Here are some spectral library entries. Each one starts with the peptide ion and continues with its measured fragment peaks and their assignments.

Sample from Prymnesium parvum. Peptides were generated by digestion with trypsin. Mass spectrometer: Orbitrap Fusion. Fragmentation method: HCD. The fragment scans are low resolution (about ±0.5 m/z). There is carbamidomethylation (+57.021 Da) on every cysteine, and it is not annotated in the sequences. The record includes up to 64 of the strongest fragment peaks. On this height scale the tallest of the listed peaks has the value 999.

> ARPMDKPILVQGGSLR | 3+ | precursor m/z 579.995
136.06 77
158.11 58 y1-NH3+
159.09 75
175.20 218 y1+
183.19 470
185.14 216
186.15 66
211.17 752 b2-NH3+
212.06 74
213.21 85
226.20 75
228.18 338 b2+
229.12 106
244.14 75
258.12 69
324.21 144
398.78 131 b7++
399.40 88
432.23 80 y4+
441.26 365
441.79 171
455.23 149 b8++
456.27 92
472.29 133
473.16 64
489.30 885 y5+
490.36 132 y5+ M+1
490.83 111
497.92 593
511.75 107
512.34 58
547.43 128
561.25 75 b10++
562.26 74
571.29 558 b5+
572.34 126 b5+ M+1
588.21 122
599.40 81 y6-H2O+
600.29 257 y6-NH3+
617.37 999 y6+
618.15 87
618.54 185
625.36 70 b11++
644.33 65
682.46 61
699.36 662 b6+
700.34 154 b6+ M+1
716.42 816 y7+
717.40 204 y7+ M+1
773.33 65
774.39 89
795.37 104
812.36 157
813.24 67
813.57 61
829.35 301
829.66 339 y8+
830.58 174 y8+ M+1
881.69 90
909.64 75 b8+
942.67 160 y9+
943.76 77 y9+ M+1
1022.58 56 b9+
1039.59 103 y10+
ID confidence: 99%

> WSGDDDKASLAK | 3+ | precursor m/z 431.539
117.12 66
127.15 33
129.15 746 y1-H2O+
130.10 707
132.12 437
142.08 66
144.13 51
145.11 128
147.19 414 y1+
155.12 53
156.11 47
157.15 57
158.19 43
159.15 999 imm(W)
159.51 31
160.10 85
170.10 896
171.12 43
173.21 90
175.18 53
183.09 45
185.13 66
187.18 116
188.10 55
197.23 31
200.10 68
201.15 113 y2-NH3+
218.19 311 y2+
226.11 72
229.13 67
244.21 56
246.13 34 a2+
254.17 70
257.09 101 b2-NH3+
260.15 62
272.20 101
286.12 50
288.08 34
297.24 31
314.13 58
315.19 32
331.27 78
343.08 40
366.76 80 y7++
375.15 41
385.22 31
401.17 39
418.31 172 y4+
424.22 38 y8++
429.12 60
471.26 36
481.64 49
489.27 312 y5+
490.05 51
510.26 73 y10++
544.09 48
553.84 70 y11++
617.46 55 y6+
647.30 64
671.29 47
689.31 59
732.38 50 y7+
776.28 44
847.54 38 y8+
ID confidence: 99%

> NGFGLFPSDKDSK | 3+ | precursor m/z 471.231
120.10 999 imm(F)
129.11 264 y1-H2O+
130.12 135
136.08 407
137.04 83
141.08 77
143.10 133
144.05 59
147.13 204 y1+
157.18 75
159.15 84
169.10 79
171.10 51
172.18 168 b2+
175.17 248 y3++
183.23 93
185.21 95
187.09 87
197.07 63
199.19 106
200.12 122
205.09 66
211.06 53
215.10 77
217.15 137 y2-NH3+
228.15 79
233.16 84
234.20 216 y2+
239.08 52
245.21 60
246.16 60
254.05 52
256.09 51
257.13 128
258.03 84
261.04 55
262.07 60
284.00 61
285.14 156
304.26 57
349.21 73 y3+
359.21 112 b4-NH3+
388.64 102 y7++
428.15 60
446.00 55
447.22 55
452.54 71
453.10 77
455.18 54
458.34 53
459.30 63
462.23 69 y8++
477.19 80
515.42 70
543.23 60
586.29 64
679.37 196 y6+
688.39 54
754.52 91
758.27 66
776.40 325 y7+
810.38 57
860.39 59
939.49 60
ID confidence: 99%

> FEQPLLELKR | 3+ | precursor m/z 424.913
120.10 999 imm(F)
120.44 45
121.08 136
129.15 120
130.12 56
143.16 496
144.18 26
147.15 55
158.08 28 y1-NH3+
171.08 72
175.11 270 y1+
181.08 30
183.14 105
184.14 24
185.14 22
186.10 32
187.07 56
199.17 24
203.05 66
208.16 40
209.10 36
211.09 58
214.12 215
215.14 45
233.11 39
240.19 32
249.11 135 a2+
250.10 44
255.11 25
258.07 30
271.19 24
273.17 24
277.15 31 b2+
288.23 34
295.07 37
303.17 36 y2+
308.18 54 b5++
318.18 58
340.84 23
367.24 24
368.21 64
385.25 450
386.23 95
399.22 23
406.09 23
407.29 22
416.30 68 y3+
417.29 29
435.27 29
468.34 118
490.30 28
490.81 39
532.30 159
545.44 59 y4+
546.40 54
615.40 281 b5+
616.41 83 b5+ M+1
658.41 93 y5+
659.43 107
679.38 148
680.40 42
771.56 48 y6+
772.52 90
869.55 84
ID confidence: 99%